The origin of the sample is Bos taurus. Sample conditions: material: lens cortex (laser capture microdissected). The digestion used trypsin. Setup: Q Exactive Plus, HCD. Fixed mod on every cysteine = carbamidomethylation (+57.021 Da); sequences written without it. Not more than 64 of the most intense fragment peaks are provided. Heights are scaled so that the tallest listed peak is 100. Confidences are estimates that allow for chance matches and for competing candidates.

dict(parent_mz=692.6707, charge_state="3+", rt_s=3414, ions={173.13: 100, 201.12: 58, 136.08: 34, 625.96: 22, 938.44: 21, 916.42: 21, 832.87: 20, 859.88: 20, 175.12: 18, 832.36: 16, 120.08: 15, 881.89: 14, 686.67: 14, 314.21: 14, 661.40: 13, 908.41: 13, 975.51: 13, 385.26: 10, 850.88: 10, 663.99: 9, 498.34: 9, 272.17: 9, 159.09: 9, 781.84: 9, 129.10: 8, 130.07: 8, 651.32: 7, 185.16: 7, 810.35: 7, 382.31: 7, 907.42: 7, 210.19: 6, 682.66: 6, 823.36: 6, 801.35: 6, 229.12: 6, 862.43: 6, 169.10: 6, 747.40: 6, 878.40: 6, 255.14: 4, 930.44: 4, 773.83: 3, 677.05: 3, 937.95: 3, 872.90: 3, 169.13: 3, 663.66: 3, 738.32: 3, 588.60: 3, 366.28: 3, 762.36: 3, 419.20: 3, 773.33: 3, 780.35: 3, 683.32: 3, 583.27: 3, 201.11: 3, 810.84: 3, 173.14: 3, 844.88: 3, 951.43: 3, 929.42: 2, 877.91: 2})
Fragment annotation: 173.13 -> a2 | 201.12 -> b2 | 625.96 -> y16^3+ | 938.44 -> y16^2+ | 832.87 -> y14^2+ iso1 | 175.12 -> y1 | 832.36 -> y14^2+ | 120.08 -> immonium F | 881.89 -> y15^2+ | 686.67 -> prec-H2O^3+ | 314.21 -> b3 | 159.09 -> immonium W | 781.84 -> y13^2+ | 651.32 -> y5 | 823.36 -> y14-H2O^2+ | 773.83 -> y13-NH3^2+ iso1 | 872.90 -> y15-H2O^2+ | 738.32 -> y12^2+ | 419.20 -> y3-NH3 | 773.33 -> y13-NH3^2+ | 929.42 -> y16-H2O^2+
Candidates:
* SIIVTSGPWVAFEQSNFR plus a potassium ion in place of a proton (+37.956 Da), site not determined (40%)